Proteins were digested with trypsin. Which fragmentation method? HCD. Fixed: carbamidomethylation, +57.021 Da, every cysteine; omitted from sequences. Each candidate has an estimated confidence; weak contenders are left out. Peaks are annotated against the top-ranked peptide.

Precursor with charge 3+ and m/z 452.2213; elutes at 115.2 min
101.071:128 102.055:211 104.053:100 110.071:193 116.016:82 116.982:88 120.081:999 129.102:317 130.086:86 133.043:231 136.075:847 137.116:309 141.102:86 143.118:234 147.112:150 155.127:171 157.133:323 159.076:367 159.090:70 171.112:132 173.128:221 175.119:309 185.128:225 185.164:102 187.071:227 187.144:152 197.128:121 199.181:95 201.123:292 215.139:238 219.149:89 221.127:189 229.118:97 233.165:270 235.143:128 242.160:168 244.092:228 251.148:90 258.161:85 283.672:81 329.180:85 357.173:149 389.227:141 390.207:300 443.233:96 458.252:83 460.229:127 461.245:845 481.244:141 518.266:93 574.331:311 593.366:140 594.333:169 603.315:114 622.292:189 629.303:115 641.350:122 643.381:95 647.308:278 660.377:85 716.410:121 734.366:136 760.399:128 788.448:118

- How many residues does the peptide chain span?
  Peptide length = 12 residues.

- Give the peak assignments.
  y1 +R = 175.119; y3 +TN = 390.207; y4 +A = 461.245; y5 +I = 574.331; y6 +C = 734.366; b2 +DA = 187.071; b3 +G = 244.092; b4 +I = 357.173; y4-18 = 443.233; a2 = 159.076; a4 = 329.180; imm. C(cam) = 133.043; imm. Y = 136.075

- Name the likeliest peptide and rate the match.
  DAGIYTCIATNR
Confidence in the match: 99%

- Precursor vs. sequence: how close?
  The m/z should be 452.2188 in theory, so the error is +5.4 ppm.